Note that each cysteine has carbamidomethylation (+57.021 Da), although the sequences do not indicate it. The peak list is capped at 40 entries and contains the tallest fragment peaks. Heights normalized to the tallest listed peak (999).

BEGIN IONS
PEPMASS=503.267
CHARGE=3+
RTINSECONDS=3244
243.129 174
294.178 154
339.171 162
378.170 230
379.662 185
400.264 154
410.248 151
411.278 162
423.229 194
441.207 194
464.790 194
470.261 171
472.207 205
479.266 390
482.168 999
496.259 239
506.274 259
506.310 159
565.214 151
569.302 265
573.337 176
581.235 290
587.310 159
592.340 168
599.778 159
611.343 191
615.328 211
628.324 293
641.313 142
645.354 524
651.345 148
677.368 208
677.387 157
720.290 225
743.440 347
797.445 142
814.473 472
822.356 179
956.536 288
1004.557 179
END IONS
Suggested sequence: HDNDVIAGINNVVK
How sure: highly likely, 90%
PTMs: none | Calculated monoisotopic mass: 1506.7791 Da | Share of listed intensity explained: 26% | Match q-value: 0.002 | Observed mass: 1506.779 Da | Order not shown by the fragments: H1-D4, G8-I9, N10-K14
Labelled peaks: b4 482.168, y8 814.473, y7 743.440, b5 581.235, y5 573.337, y8-NH3 797.445

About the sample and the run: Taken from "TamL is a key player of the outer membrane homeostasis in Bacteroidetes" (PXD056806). Organism of origin: Flavobacterium johnsoniae. Recorded for this sample: medium: CYE medium. Digested with trypsin. Tandem mass spectra were obtained on timsTOF Pro.